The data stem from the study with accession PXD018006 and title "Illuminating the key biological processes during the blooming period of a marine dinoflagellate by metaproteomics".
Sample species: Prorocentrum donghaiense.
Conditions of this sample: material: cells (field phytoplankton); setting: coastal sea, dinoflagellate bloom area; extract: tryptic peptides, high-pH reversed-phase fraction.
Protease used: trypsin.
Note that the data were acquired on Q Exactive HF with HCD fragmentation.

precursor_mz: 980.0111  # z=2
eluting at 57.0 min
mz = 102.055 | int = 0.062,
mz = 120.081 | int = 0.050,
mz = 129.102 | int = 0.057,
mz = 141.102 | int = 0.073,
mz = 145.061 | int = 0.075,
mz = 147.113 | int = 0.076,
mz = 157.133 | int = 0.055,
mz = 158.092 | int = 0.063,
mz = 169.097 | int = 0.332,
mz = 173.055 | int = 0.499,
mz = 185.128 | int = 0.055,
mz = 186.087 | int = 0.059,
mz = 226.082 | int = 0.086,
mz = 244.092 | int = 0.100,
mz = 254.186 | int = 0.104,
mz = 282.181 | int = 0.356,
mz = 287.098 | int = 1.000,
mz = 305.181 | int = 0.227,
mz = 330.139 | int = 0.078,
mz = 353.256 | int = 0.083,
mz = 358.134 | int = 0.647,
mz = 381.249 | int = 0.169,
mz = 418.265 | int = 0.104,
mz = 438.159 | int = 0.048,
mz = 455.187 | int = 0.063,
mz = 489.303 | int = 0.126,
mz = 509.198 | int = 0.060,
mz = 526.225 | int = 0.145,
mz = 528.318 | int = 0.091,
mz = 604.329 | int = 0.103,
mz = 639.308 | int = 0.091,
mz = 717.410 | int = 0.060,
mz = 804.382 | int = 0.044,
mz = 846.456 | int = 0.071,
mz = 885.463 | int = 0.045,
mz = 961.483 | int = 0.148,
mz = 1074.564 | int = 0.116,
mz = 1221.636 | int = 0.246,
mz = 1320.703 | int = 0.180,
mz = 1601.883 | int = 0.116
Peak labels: 147.113 = y(1); 305.181 = y(3); 418.265 = y(4); 489.303 = y(5); 604.329 = y(6); 717.410 = y(7); 846.456 = y(8); 961.483 = y(9); 1074.564 = y(10); 1221.636 = y(11); 1320.703 = y(12); 1601.883 = y(15); 173.055 = b(1); 287.098 = b(2); 358.134 = b(3); 455.187 = b(4); 526.225 = b(5); 639.308 = b(6); 129.102 = y(1)-H2O; 438.159 = b(4)-NH3; 509.198 = b(5)-NH3; 145.061 = a(1); 330.139 = a(3); 141.102 = internal AP-CO; 157.133 = internal AI-CO; 158.092 = internal NA-CO; 169.097 = internal AP; 185.128 = internal AI; 186.087 = internal NA; 282.181 = internal PAI; 381.249 = internal PAIV; 528.318 = internal PAIVF; 102.055 = imm E; 120.081 = imm F
Call: (carb)-ENAPAIVFIDEIDAIGTK
Reliability: 0.90
Also possible: nothing close
Precursor error: +4.1 ppm | Share of listed intensity explained: 92% | Cleavages seen: 16 of 17 | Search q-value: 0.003 | Precursor neutral mass: 1958.008 Da